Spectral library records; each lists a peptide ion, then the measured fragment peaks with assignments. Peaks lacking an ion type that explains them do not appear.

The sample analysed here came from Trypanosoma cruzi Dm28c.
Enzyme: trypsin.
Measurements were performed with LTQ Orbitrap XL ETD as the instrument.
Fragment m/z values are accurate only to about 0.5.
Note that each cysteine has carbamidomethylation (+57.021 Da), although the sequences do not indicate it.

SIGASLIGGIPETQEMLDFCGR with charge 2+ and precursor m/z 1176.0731
	511.2 ... 3 b6-18
	539.2 ... 4 y4
	624.3 ... 2 b7-18
	654.2 ... 5 y5
	681.4 ... 2 b8-18
	738.4 ... 6 b9-18
	851.5 ... 10 b10-18
	852.6 ... 2 b10-18 M+1
	869.5 ... 5 b10
	870.5 ... 2 b10 M+1
	898.4 ... 3 y7
	1027.5 ... 2 y8
	1256.5 ... 2 y10
	1482.6 ... 100 y12
	1483.6 ... 62 y12 M+1
	1566.7 ... 2 b16-18
	1595.8 ... 5 y13
	1652.8 ... 4 y14
	1653.7 ... 3 y14 M+1
	1709.8 ... 17 y15
	1710.6 ... 16 y15 M+1
	1822.9 ... 7 y16
	1823.8 ... 6 y16 M+1
Estimated confidence: 99%

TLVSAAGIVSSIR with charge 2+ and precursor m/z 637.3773
	215.0 ... 8 b2
	314.1 ... 8 b3
	375.1 ... 47 y3
	444.3 ... 9 a5
	454.2 ... 12 b5-18
	462.2 ... 50 y4
	463.3 ... 9 y4 M+1
	472.2 ... 8 b5
	525.3 ... 30 b6-18
	530.4 ... 17 y11^2
	543.3 ... 33 b6
	561.3 ... 74 y5
	562.3 ... 12 y5 M+1
	582.3 ... 12 b7-18
	600.4 ... 13 b7
	674.4 ... 25 y6
	695.3 ... 31 b8-18
	713.3 ... 32 b8
	731.4 ... 100 y7
	732.3 ... 23 y7 M+1
	794.4 ... 9 b9-18
	802.4 ... 57 y8
	803.4 ... 17 y8 M+1
	812.6 ... 27 b9
	813.5 ... 8 b9 M+1
	873.5 ... 25 y9
	881.5 ... 9 b10-18
	899.5 ... 27 b10
	900.4 ... 17 b10 M+1
	960.5 ... 39 y10
	961.5 ... 10 y10 M+1
	1059.6 ... 25 y11
	1060.6 ... 7 y11 M+1
Estimated confidence: 99%

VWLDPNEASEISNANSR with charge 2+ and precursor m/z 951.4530
	514.4 ... 42 b4
	515.4 ... 14 b4 M+1
	646.4 ... 29 y12^2
	648.4 ... 100 y6
	649.5 ... 31 y6 M+1
	695.0 ... 99 y13^2
	761.6 ... 35 y7
	762.6 ... 16 y7 M+1
	837.6 ... 15 b7-17
	890.5 ... 38 y8
	902.3 ... 30 y16^2
	977.6 ... 53 y9
	1048.7 ... 26 y10
	1141.6 ... 14 b10
	1177.8 ... 15 y11
	1254.8 ... 51 b11
	1255.7 ... 30 b11 M+1
	1388.7 ... 91 y13
	1389.7 ... 73 y13 M+1
	1503.7 ... 37 y14
	1616.7 ... 26 y15
	1617.6 ... 16 y15 M+1
Estimated confidence: 99%

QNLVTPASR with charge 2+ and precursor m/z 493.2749
	225.0 ... 19 b2-18
	243.1 ... 6 b2
	338.2 ... 11 b3-18
	339.2 ... 19 b3-17
	356.3 ... 10 b3
	429.3 ... 5 y8^2
	430.2 ... 73 y4
	431.3 ... 15 y4 M+1
	437.2 ... 12 b4-18
	438.2 ... 22 b4-17
	439.3 ... 7 b4-17 M+1
	455.3 ... 12 b4
	531.3 ... 100 y5
	532.3 ... 15 y5 M+1
	539.3 ... 29 b5-17
	540.2 ... 5 b5-17 M+1
	630.3 ... 46 y6
	631.4 ... 11 y6 M+1
	743.4 ... 22 y7
	744.3 ... 10 y7 M+1
Estimated confidence: 99%

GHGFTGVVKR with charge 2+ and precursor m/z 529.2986
	175.1 ... 47 y1
	195.1 ... 36 b2
	402.2 ... 20 y3
	442.3 ... 23 b9^2
	482.2 ... 38 b5-18
	501.4 ... 71 y4
	558.4 ... 43 y5
	659.4 ... 46 y6
	660.4 ... 22 y6 M+1
	863.5 ... 100 y8
	864.5 ... 44 y8 M+1
Estimated confidence: 99%